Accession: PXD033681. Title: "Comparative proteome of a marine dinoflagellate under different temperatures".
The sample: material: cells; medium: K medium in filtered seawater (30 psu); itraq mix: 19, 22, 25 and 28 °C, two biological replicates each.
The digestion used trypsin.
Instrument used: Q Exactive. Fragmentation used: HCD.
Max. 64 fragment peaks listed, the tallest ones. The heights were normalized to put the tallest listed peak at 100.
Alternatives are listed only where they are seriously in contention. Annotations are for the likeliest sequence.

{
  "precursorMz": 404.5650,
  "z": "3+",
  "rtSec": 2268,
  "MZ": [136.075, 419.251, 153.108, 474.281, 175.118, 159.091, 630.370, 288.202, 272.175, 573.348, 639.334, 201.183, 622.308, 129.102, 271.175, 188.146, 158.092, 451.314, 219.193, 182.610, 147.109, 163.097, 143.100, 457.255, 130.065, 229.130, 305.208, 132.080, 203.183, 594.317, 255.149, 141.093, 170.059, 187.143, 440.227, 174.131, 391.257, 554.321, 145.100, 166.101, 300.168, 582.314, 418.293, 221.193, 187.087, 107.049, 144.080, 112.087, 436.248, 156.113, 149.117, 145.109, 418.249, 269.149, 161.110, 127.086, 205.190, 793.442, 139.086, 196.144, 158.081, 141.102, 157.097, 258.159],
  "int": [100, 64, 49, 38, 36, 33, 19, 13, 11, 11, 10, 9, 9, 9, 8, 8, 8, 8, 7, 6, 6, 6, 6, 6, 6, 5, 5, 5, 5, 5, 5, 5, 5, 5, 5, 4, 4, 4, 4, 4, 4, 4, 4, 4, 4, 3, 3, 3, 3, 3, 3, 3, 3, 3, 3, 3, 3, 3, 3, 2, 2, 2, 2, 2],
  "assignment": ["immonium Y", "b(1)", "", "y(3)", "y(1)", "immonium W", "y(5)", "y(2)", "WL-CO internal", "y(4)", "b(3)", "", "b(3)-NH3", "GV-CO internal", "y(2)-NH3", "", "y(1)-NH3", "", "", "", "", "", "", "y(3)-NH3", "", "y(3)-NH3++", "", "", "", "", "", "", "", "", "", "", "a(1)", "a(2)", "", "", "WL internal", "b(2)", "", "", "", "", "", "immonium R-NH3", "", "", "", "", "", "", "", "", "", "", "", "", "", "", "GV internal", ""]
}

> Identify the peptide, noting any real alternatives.
(+304.21)-NYGVWLR 0.99

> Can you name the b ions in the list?
b1, b2 and b3.

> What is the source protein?
60S ribosomal protein L18a (PCOR1329_LOCUS72037, A0ABN9X3V5, Prorocentrum cordatum), residues 84 to 90; number of other genes with the same peptide: 5.

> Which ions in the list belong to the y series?
y1, y2, y3, y4 and y5.

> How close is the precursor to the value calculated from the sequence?
Calculated m/z: 404.5661; error: -2.8 ppm.